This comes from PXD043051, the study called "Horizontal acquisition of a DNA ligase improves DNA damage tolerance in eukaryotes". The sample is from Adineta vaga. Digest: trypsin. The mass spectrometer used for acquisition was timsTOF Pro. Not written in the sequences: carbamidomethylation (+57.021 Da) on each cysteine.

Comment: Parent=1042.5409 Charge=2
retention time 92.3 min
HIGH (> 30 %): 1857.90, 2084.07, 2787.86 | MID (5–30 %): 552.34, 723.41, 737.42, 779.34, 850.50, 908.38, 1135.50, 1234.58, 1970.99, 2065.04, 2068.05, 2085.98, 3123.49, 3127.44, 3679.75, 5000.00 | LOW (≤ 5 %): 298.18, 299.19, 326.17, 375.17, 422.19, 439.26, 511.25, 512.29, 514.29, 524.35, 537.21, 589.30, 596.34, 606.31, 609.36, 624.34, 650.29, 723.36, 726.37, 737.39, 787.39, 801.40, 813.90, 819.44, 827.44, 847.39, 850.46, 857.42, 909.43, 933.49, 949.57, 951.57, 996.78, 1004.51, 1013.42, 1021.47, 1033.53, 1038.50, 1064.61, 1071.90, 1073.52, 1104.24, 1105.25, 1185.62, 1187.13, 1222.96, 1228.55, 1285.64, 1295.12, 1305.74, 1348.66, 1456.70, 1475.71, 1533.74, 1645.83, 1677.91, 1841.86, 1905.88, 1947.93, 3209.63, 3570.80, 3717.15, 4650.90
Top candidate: ILPDIGQLVNLEELDCSR (99%)
Mods: only the fixed ones; Calculated monoisotopic mass: 2083.0620 Da; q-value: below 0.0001; Stretches of unproven order: P3-D4, C16-R18
Annotated peaks: 326.17 is internal LPD | 422.19 is y3 | 439.26 is b4 | 511.25 is internal PDIGQ | 524.35 is a5 | 537.21 is y4 | 552.34 is b5 | 609.36 is b6 | 624.34 is internal PDIGQL | 650.29 is y5 | 737.42 is b7 | 779.34 is y6 | 850.50 is b8 | 908.38 is y7 | 949.57 is b9 | 1021.47 is y8 | 1033.53 is precursor-H2O(2+) | 1135.50 is y9 | 1234.58 is y10 | 1305.74 is b12 | 1475.71 is y12 | 1645.83 is y14 | 1857.90 is y16 | 1970.99 is y17 | 2084.07 is precursor